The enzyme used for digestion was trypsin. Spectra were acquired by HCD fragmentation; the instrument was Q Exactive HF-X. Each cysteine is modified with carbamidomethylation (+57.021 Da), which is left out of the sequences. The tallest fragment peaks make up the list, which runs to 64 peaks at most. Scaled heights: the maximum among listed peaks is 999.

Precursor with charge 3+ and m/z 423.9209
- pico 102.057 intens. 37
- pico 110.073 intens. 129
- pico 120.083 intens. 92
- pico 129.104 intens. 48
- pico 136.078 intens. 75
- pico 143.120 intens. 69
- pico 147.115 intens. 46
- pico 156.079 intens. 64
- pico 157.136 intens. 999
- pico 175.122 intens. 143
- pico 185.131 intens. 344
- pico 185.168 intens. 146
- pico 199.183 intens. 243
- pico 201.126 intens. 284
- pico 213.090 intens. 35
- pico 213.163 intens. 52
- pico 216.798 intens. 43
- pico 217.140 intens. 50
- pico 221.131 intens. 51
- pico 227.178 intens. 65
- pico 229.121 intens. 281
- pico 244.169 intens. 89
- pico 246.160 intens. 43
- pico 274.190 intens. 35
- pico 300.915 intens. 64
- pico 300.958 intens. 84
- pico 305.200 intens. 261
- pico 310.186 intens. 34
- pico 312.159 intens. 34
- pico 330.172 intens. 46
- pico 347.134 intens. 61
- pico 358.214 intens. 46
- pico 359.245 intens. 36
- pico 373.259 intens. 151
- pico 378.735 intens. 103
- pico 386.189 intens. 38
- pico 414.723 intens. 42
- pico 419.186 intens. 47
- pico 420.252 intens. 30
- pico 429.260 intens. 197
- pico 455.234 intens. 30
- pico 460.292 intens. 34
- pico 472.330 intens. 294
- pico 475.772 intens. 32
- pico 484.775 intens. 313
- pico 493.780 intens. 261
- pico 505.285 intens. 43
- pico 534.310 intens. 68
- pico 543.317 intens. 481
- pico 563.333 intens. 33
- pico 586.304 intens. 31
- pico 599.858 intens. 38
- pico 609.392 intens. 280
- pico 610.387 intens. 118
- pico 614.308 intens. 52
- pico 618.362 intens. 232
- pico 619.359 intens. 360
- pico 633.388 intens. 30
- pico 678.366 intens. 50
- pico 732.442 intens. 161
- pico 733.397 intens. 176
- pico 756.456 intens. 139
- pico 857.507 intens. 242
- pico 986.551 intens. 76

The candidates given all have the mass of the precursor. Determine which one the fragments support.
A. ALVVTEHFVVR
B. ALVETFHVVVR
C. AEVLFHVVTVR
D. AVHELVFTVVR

Option B, ALVETFHVVVR. b and y ions with a match: 8 for A, 15 for B, 5 for C and 4 for D.

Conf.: 0.99
Annotated peaks:
175.122 → y1
274.190 → y2
373.259 → y3
472.330 → y4
609.392 → y5
305.200 → y5^2
756.456 → y6
378.735 → y6^2
857.507 → y7
429.260 → y7^2
986.551 → y8
493.780 → y8^2
543.317 → y9^2
599.858 → y10^2
185.131 → b2
420.252 → y7-H2O^2
484.775 → y8-H2O^2
534.310 → y9-H2O^2
157.136 → a2
185.168 → int. LV-CO
201.126 → int. VE-CO
213.163 → int. LV
229.121 → int. VE
312.159 → int. VET-H2O
330.172 → int. VET
386.189 → int. TFH
102.057 → imm. E
110.073 → imm. H
120.083 → imm. F